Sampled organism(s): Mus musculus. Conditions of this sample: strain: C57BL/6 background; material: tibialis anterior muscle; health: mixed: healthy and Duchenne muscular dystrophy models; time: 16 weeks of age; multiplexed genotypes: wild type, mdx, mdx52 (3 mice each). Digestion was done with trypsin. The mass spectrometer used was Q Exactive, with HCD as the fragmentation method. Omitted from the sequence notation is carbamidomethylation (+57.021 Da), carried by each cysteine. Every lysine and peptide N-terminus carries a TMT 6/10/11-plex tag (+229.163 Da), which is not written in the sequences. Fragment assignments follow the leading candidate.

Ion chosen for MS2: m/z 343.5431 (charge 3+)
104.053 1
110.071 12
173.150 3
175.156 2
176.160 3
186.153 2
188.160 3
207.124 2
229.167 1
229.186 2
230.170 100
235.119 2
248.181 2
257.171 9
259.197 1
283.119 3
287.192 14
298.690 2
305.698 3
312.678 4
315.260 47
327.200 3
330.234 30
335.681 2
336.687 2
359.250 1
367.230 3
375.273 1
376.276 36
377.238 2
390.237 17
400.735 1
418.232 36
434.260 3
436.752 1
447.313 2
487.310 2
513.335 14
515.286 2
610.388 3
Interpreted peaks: 515.29 (y(4)), 287.19 (b(1) +G), 259.20 (a(1)), 230.17 (tag ion)
Assignment: GLGGPSRR
Probability: 0.90
Formula: C40[13C]4H78N15[15N]O12; Monoisotopic mass: 1027.6090 Da; Explained intensity: 31%; Backbone bonds with an ion: 2 of 7; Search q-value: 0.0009; Protein match: Microtubule-associated serine/threonine-protein kinase 3 (Mast3, Q3U214); Residues: 375-382; Protein's organism: Mus musculus; Stretches of unproven order: L2-G4, P5-R8